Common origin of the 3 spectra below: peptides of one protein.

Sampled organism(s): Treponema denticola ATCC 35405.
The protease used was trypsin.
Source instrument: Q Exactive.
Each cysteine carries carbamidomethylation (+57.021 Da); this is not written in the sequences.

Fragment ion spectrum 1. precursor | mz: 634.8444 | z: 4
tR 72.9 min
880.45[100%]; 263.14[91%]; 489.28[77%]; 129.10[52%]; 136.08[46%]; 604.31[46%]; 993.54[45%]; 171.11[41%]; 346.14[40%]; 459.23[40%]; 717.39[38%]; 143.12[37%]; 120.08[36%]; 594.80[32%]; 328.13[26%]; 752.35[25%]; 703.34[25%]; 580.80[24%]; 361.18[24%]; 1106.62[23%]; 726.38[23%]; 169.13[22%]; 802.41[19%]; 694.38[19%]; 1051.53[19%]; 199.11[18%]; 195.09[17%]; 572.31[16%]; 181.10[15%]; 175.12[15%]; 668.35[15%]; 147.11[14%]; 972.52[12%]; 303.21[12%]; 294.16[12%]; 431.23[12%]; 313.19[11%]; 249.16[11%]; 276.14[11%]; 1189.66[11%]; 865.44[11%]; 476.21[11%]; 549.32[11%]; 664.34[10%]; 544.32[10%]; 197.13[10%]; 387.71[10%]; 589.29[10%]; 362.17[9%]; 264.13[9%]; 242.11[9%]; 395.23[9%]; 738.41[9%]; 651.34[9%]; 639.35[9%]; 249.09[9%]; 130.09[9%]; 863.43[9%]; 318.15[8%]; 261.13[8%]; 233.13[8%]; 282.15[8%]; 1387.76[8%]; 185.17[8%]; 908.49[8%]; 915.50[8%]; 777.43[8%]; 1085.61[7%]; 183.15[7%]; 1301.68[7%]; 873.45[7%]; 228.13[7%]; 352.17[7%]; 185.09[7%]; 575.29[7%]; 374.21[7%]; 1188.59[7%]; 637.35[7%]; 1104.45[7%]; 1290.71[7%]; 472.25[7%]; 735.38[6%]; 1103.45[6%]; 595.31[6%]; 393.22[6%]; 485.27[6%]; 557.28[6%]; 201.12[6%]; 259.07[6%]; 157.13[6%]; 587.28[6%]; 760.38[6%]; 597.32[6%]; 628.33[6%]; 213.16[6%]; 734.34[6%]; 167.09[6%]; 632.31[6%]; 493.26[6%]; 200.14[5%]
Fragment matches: 147.11 y1 | 303.21 y2 | 489.28 y4 | 604.31 y5 | 717.39 y6 | 880.45 y7 | 294.16 y7(3+) | 993.54 y8 | 1106.62 y9 | 726.38 y12(2+) | 171.11 b2 | 318.15 b3 | 575.29 b5 | 703.34 b6 | 352.17 b6(2+) | 802.41 b7 | 915.50 b8 | 972.52 b9 | 1085.61 b10 | 129.10 y1-18 | 130.09 y1-17 | 472.25 y4-17 | 587.28 y5-17 | 863.43 y7-17 | 1189.66 y10-64 | 1290.71 y11-64 | 1387.76 y12-64 | 694.38 y12-64(2+) | 557.28 b5-18 | 639.35 b6-64 | 738.41 b7-64 | 143.12 a2 | 328.13 int(PTM[Oxidation]-18) | 346.14 int(PTM[Oxidation]) | 362.17 int(TM[Oxidation]L) | 374.21 int(M[Oxidation]LI) | 459.23 int(LPTM[Oxidation]) | 485.27 int(KEQV) | 572.31 int(PTM[Oxidation]LI) | 136.08 immonium Y
Ranked matches: {"VAM[Oxidation]KEQVLGLPTM[Oxidation]LIYIDGERK": "99%"}

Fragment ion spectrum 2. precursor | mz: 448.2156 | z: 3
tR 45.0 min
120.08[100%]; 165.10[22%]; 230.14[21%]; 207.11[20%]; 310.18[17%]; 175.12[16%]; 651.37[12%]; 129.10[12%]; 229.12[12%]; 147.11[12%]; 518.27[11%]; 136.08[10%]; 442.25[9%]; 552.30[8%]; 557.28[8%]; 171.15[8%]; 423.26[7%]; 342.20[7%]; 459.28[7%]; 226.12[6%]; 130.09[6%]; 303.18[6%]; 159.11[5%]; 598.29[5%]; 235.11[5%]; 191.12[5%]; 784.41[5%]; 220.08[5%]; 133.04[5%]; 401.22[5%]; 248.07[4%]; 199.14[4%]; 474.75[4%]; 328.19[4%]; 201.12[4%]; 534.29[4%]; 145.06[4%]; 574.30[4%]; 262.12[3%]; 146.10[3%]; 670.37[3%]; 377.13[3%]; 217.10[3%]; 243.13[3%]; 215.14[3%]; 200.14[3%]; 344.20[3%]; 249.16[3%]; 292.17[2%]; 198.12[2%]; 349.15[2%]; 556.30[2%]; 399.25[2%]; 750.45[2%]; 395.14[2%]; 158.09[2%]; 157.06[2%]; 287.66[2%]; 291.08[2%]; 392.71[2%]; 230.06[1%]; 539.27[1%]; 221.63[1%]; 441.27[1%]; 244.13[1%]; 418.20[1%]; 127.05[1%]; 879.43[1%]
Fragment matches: 175.12 y1 | 459.28 y4 | 230.14 y4(2+) | 574.30 y5 | 287.66 y5(2+) | 344.20 y6(2+) | 401.22 y7(2+) | 474.75 y8(2+) | 518.27 y9(2+) | 598.29 y10(2+) | 395.14 b3 | 158.09 y1-17 | 441.27 y4-18 | 442.25 y4-17 | 221.63 y4-17(2+) | 556.30 y5-18 | 557.28 y5-17 | 670.37 y6-17 | 784.41 y7-17 | 392.71 y7-17(2+) | 377.13 b3-18 | 201.12 int(ID-28) | 207.11 int(SF-28) | 217.10 int(SF-18) | 220.08 int(CS-28) | 229.12 int(ID) | 230.06 int(CS-18) | 235.11 int(SF) | 248.07 int(CS) | 262.12 int(FN) | 349.15 int(SFN) | 120.08 immonium F | 133.04 immonium C(cam)
Ranked matches: {"FCSFNIDGARR": "99%"}

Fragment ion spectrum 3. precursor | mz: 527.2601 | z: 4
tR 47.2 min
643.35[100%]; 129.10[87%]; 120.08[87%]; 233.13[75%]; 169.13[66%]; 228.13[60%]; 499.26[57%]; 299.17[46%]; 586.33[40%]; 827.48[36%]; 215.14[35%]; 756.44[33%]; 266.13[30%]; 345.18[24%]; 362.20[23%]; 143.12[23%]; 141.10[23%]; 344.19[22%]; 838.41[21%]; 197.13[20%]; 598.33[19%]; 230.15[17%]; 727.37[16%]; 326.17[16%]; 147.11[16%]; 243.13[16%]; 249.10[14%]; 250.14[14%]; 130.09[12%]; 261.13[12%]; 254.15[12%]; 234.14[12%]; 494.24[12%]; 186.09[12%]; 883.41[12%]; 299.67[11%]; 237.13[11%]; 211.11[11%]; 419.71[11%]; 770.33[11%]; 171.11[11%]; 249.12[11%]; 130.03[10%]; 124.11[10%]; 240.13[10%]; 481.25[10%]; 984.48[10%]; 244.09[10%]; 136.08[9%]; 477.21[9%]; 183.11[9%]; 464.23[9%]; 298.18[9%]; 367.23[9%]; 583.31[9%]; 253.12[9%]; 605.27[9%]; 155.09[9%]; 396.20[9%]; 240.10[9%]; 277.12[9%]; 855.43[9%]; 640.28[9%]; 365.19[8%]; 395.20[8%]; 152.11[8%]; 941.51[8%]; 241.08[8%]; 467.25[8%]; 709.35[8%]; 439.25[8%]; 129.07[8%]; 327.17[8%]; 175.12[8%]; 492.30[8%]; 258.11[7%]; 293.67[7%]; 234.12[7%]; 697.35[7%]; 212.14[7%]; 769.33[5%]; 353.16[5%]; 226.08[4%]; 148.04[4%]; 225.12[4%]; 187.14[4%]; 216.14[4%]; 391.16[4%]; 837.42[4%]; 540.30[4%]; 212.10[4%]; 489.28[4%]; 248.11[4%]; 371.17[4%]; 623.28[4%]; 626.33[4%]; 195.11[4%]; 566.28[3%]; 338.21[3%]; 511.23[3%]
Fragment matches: 147.11 y1 | 234.14 y2 | 362.20 y3 | 499.26 y4 | 250.14 y4(2+) | 598.33 y5 | 299.67 y5(2+) | 727.37 y6 | 243.13 y6(3+) | 855.43 y7 | 984.48 y8 | 566.28 y9(2+) | 261.13 b2 | 129.10 y1-18 | 130.09 y1-17 | 344.19 y3-18 | 345.18 y3-17 | 481.25 y4-18 | 709.35 y6-18 | 837.42 y7-18 | 838.41 y7-17 | 419.71 y7-17(2+) | 197.13 b2-64 | 326.17 b3-64 | 439.25 b4-64 | 540.30 b5-64 | 233.13 a2 | 353.16 int(HQS) | 365.19 int(VHQ) | 391.16 int(ENF) | 494.24 int(QEVH) | 120.08 immonium F
Ranked matches: {"M[Oxidation]IELTKENFEQEVHQSK": "99%"}

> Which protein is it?
Thioredoxin (trxA, Q73PQ3).

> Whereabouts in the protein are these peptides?
MIELTKENFEQEVHQSK (1-17), FCSFNIDGARR (52-62), VAMKEQVLGLPTMLIYIDGERK (63-84).

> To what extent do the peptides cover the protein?
The coverage comes to 50 of 105 residues, or 48%.